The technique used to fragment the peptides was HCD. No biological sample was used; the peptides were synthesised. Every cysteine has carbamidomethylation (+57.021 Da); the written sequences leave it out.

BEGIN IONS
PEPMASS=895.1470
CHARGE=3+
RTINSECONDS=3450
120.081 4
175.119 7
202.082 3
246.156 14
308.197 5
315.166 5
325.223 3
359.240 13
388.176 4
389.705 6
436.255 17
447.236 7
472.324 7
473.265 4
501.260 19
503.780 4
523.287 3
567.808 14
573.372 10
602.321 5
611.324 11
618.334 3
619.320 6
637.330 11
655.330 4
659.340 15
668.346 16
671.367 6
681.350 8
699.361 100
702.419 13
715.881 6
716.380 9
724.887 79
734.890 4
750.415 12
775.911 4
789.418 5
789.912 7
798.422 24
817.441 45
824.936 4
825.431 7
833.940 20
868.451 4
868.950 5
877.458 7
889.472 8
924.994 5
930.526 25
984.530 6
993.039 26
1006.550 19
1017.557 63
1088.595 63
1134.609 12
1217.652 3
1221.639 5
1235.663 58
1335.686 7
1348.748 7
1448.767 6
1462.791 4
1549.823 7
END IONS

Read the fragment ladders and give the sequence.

For the precursor at m/z 895.1470 in charge state 3+, the neutral mass is 2682.419 Da.

The y series goes from the C-terminus, and its starting value is water plus a proton (19.018):
y1 175.119: +156.101 = R
y2 246.156: +71.037 = A
y3 359.240: +113.084 = L/I
y4 472.324: +113.084 = L/I
y5 573.372: +101.048 = T
y6 702.419: +129.047 = E
y7 817.441: +115.022 = D
y8 930.526: +113.085 = L/I
y9 1017.557: +87.031 = S
y10 1088.595: +71.038 = A
y11 1235.663: +147.068 = F
y12 1348.748: +113.085 = L/I
y13 1462.791: +114.043 = N
y14 1549.823: +87.032 = S
Between the last y ion and the whole peptide (MH+): 1133.60 = a gap that this step does not resolve

b fragments, read from the N-terminus, starting with one proton (1.007):
b? 388.176: +387.169 = a gap that this step does not resolve
b? 501.260: +113.084 = L/I
b? 699.361: +198.101 = a gap consistent with P + T
b? 1006.550: +307.189 = a gap that this step does not resolve
b? 1134.609: +128.059 = Q
b? 1221.639: +87.030 = S
b? 1335.686: +114.047 = N
b? 1448.767: +113.081 = L/I

Together the steps give <gap 387.169>L<gap 198.101><gap 307.189>QSNLFASLDETLLAR, with each open stretch written as its mass. L is written for L/I.

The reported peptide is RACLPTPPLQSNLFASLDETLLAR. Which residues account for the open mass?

- RAC(cam): calculated 387.169, observed 387.169
- PT: calculated 198.100, observed 198.101
- PPL: calculated 307.190, observed 307.189
The peptide's calculated mass is 2682.416 Da.

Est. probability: 99%
Fragment matches: b(6) 699.361, b(13) 2+ 724.887, y(10) 1088.595, y(9) 1017.557, y(11) 1235.663, y(7) 817.441, y(18) 2+ 993.039, y(8) 930.526, b(14) 2+ 798.422, b(15) 2+ 833.940, b(9) 1006.550, b(4) 501.260, int(PPLQ) 436.255, b(12) 2+ 668.346, b(12)-H2O 2+ 659.340, y(2) 246.156, b(10) 2+ 567.808, y(3) 359.240, y(6) 702.419, b(10) 1134.609, b(11) 2+ 611.324, int(PPLQSN) 637.330, y(5) 573.372, b(13)-NH3 2+ 716.380, b(6)-H2O 681.350, prec-NH3 3+ 889.472, y(1) 175.119, y(12) 1348.748, b(14)-NH3 2+ 789.912, y(4) 472.324, b(8) 2+ 447.236, b(16) 2+ 877.458, b(12) 1335.686, y(14) 1549.823, b(15)-NH3 2+ 825.431, a(6) 671.367, b(13)-H2O 2+ 715.881, b(13) 1448.767, b(7)-H2O 2+ 389.705, y(18)-NH3 2+ 984.530, b(16)-NH3 2+ 868.950, b(11)-H2O 2+ 602.321, b(17)-H2O 2+ 924.994, int(PPL) 308.197, b(11) 1221.639, int(SNL) 315.166, b(14)-H2O 2+ 789.418, y(13) 1462.791, b(9) 2+ 503.780, b(16)-H2O 2+ 868.451, immonium F 120.081, b(3) 388.176, b(15)-H2O 2+ 824.936, a(4) 473.265, int(SN) 202.082, y(11) 2+ 618.334, int(PPLQS) 523.287, y(11)-H2O 1217.652